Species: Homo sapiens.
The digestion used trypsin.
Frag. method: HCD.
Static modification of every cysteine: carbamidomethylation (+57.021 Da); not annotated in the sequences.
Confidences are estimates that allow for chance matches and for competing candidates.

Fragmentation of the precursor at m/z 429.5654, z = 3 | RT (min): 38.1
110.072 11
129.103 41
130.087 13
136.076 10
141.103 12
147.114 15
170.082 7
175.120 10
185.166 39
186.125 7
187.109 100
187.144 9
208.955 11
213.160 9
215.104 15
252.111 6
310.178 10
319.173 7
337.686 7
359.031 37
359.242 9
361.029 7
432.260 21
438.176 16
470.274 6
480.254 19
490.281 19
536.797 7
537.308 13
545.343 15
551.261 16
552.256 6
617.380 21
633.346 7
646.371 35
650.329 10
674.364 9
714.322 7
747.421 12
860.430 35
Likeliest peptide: N[+0.9840]VLVGEHNIYK, probability 0.99
Modifications: deamidation on N1; Chemical formula: C58H91N15O18; Backbone bonds with an ion: 7 of 10; Protein match: Tyrosine-protein kinase FRK (FRK, P42685); Location: 359-369; Stretches of unproven order: N1-V2, G5-E6, N8-I9
Marked peaks:
110.07,imm(H)
129.10,y1-H2O
130.09,y1-NH3
136.08,imm(Y)
147.11,y1
187.11,a2
215.10,b2
310.18,y2
337.69,y5++
438.18,internal GEHN
480.25,y8++
536.80,y9++
537.31,y4
674.36,y5
860.43,y7